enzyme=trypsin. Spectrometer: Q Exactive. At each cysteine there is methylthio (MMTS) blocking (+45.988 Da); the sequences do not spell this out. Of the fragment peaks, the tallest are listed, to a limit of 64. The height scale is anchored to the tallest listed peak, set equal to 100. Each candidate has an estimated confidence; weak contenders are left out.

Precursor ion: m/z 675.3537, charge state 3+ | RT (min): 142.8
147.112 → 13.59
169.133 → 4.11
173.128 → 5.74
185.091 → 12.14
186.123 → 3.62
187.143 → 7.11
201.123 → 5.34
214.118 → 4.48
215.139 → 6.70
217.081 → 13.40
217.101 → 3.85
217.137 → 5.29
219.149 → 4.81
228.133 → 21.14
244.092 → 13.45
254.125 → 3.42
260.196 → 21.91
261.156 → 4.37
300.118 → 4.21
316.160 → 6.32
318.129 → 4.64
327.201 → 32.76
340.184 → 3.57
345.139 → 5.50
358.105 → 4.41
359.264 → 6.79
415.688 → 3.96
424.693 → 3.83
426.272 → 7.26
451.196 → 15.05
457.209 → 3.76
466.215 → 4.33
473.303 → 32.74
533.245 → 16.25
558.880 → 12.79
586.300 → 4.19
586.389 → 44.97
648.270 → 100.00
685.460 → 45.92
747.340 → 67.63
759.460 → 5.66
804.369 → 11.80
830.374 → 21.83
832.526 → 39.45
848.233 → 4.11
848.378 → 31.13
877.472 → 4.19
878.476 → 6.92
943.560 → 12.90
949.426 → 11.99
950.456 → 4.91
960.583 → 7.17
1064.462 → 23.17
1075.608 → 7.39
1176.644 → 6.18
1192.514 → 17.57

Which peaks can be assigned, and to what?
* 147.112 = y_1 +K
* 260.196 = y_2 +I
* 359.264 = y_3 +V
* 473.303 = y_4 +N
* 586.389 = y_5 +L
* 685.460 = y_6 +V
* 832.526 = y_7 +F
* 960.583 = y_8 +Q
* 1075.608 = y_9 +D
* 1176.644 = y_10 +T
* 533.245 = b_4
* 648.270 = b_5 +D
* 747.340 = b_6 +V
* 848.378 = b_7 +T
* 424.693 = b_7^2+
* 949.426 = b_8 +T
* 1064.462 = b_9 +D
* 1192.514 = b_10 +Q
* 943.560 = y_8-17
* 254.125 = b_2-17
* 830.374 = b_7-18
* 415.688 = b_7-18^2+
* 466.215 = b_8-18^2+
* 173.128 = int. VT-28
* 186.123 = int. NV-28
* 201.123 = int. VT
* 214.118 = int. NV
* 217.081 = int. TD
* 228.133 = int. LN
* 244.092 = int. DQ
* 300.118 = int. TTD-18
* 318.129 = int. TTD
* 327.201 = int. VLN
* 345.139 = int. TDQ
* 426.272 = int. VLNV

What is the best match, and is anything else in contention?
NRFDDVTTDQFVLNVIK, secure, 99%

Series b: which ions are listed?
b4, b5, b6, b7, b8, b9 and b10.

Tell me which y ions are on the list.
y1, y2, y3, y4, y5, y6, y7, y8, y9 and y10.